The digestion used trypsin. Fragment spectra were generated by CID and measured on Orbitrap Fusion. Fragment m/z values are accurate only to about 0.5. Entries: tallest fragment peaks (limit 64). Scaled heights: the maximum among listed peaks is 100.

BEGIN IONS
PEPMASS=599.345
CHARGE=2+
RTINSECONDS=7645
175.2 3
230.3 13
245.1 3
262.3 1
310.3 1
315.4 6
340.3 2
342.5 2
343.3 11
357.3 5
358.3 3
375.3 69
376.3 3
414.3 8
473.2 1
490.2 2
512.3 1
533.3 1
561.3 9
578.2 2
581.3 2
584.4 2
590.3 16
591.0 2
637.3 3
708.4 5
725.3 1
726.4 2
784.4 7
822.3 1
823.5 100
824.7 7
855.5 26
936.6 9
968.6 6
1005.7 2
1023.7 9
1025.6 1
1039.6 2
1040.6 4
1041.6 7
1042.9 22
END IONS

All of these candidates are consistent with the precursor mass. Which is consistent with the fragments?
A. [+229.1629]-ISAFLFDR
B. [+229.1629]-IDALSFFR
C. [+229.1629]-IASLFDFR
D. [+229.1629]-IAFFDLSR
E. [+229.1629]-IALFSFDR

The answer is D.

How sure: 99%
Peak annotations: 175.2 y1; 245.1 y2-NH3; 315.4 a1; 343.3 b1; 357.3 y3-H2O; 375.3 y3; 376.3 y3 13C; 414.3 b2; 490.2 y4; 561.3 b3; 590.3 prec-H2O++; 637.3 y5; 708.4 b4; 784.4 y6; 823.5 b5; 855.5 y7; 936.6 b6; 1005.7 b7-H2O; 1023.7 b7